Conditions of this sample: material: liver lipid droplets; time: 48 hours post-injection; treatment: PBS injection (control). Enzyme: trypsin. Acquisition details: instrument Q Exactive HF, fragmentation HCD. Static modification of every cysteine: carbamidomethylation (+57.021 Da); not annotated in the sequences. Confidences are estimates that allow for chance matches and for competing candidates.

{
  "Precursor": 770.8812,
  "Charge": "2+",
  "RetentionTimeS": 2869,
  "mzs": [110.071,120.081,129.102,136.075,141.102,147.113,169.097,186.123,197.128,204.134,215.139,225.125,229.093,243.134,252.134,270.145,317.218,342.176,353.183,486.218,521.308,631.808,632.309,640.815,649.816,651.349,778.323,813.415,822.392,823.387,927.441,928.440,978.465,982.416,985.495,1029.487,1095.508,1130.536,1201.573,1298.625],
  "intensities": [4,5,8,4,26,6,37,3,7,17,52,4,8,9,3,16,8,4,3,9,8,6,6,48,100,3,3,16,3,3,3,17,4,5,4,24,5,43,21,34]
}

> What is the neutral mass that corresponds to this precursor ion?
The calculation (m/z − 1.00728) × 2 returns 1539.748 Da.

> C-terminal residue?
That is lysine (K).

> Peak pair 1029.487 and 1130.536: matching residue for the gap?
A gap of 101.049 fits threonine (T), residue mass 101.048.

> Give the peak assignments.
y12(2+) (649.816); a2 (215.139); y12-H2O(2+) (640.815); y10 (1130.536); PA internal (169.097); y12 (1298.625); PA-CO internal (141.102); y9 (1029.487); y11 (1201.573); y8 (928.440); y2 (204.134); PAT internal (270.145); y7 (813.415); PATTD internal (486.218); b2 (243.134); y5 (521.308); y1-H2O (129.102); y3 (317.218); y1 (147.113); immonium F (120.081); b2-H2O (225.125); immonium Y (136.075); PAT-H2O internal (252.134); y2-H2O (186.123)

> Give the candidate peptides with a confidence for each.
1) EIPATTDYEGFLGK (high)

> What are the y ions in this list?
y1, y2, y3, y5, y7, y8, y9, y10, y11 and y12.